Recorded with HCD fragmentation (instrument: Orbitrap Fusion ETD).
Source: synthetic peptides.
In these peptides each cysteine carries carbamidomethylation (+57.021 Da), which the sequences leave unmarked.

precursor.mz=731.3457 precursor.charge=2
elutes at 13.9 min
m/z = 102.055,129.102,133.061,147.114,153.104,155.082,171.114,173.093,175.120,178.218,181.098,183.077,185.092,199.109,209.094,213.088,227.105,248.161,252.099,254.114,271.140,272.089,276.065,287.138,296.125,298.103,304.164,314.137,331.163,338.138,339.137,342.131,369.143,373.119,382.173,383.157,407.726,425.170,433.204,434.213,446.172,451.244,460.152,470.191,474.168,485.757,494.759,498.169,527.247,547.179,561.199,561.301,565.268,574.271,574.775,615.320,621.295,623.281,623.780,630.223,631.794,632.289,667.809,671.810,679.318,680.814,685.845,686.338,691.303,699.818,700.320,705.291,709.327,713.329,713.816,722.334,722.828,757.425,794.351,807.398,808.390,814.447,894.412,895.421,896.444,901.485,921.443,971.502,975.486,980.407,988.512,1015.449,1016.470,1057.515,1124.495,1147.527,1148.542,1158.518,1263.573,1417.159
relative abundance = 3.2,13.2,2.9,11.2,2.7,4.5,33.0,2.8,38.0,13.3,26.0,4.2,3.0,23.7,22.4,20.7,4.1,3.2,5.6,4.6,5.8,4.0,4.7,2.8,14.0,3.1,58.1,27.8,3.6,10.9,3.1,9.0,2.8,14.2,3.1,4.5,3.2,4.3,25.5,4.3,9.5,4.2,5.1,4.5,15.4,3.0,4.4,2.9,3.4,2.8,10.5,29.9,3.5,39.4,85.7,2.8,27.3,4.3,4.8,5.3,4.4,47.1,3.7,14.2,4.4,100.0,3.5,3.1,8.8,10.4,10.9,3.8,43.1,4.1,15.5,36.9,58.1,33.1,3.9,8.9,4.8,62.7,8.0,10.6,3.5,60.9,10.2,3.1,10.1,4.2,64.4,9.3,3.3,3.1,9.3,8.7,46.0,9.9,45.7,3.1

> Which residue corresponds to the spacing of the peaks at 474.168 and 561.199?
The separation is 87.031, consistent with serine (S) at residue mass 87.032.

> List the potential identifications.
* TPDCSSGPVKEER	90%

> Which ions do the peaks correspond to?
175.120  y1
304.164  y2
433.204  y3
561.301  y4
757.425  y6
814.447  y7
407.726  y7(2+)
901.485  y8
451.244  y8(2+)
988.512  y9
494.759  y9(2+)
1148.542  y10
574.775  y10(2+)
1263.573  y11
632.289  y11(2+)
680.814  y12(2+)
199.109  b2
314.137  b3
474.168  b4
561.199  b5
1158.518  b11
287.138  y2-NH3
485.757  y9-H2O(2+)
623.281  y11-H2O(2+)
623.780  y11-NH3(2+)
671.810  y12-H2O(2+)
181.098  b2-H2O
296.125  b3-H2O
630.223  b6-H2O
171.114  a2
446.172  a4
722.334  p-H2O(2+)
722.828  p-NH3(2+)
155.082  internal-GP
185.092  internal-PD-CO
213.088  internal-PD
276.065  internal-DC
373.119  internal-PDC
460.152  internal-PDCS
547.179  internal-PDCSS
102.055  imm(E)
434.213  y3 isotope

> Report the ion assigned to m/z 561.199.
mz=561.199; ion=b5; description=the first 5 residues (TPDCS), charge 1+